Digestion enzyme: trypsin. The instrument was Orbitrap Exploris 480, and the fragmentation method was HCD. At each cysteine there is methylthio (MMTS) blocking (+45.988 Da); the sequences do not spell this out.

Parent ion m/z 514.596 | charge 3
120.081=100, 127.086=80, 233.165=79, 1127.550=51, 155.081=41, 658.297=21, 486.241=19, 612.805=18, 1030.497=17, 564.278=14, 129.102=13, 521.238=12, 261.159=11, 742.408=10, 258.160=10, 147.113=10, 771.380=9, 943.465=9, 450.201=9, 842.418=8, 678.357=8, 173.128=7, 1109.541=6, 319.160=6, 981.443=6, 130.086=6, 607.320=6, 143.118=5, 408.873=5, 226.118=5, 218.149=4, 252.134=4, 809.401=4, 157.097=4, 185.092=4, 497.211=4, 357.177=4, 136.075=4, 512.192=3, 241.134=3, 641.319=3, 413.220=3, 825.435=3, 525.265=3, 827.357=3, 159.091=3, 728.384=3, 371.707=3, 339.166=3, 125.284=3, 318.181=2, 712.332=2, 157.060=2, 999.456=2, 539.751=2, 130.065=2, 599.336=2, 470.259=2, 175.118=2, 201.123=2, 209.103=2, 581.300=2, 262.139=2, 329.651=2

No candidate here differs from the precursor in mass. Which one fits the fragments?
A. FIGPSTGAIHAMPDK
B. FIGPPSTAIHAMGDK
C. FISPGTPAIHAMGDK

B.

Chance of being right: 99%
Peak annotations: 147.113: y1; 262.139: y2; 319.160: y3; 450.201: y4; 521.238: y5; 658.297: y6; 329.651: y6++; 771.380: y7; 842.418: y8; 943.465: y9; 1030.497: y10; 1127.550: y11; 564.278: y11++; 612.805: y12++; 408.873: y12+++; 641.319: y13++; 261.159: b2; 318.181: b3; 129.102: y1-H2O; 130.086: y1-NH3; 1109.541: y11-H2O; 233.165: a2; 127.086: internal-GP-CO; 155.081: internal-GP; 157.097: internal-PS-CO; 185.092: internal-PS; 209.103: internal-HA; 252.134: internal-GPP; 339.166: internal-GPPS; 357.177: internal-PSTA; 470.259: internal-PSTAI; 607.320: internal-PSTAIH; 120.081: immonium F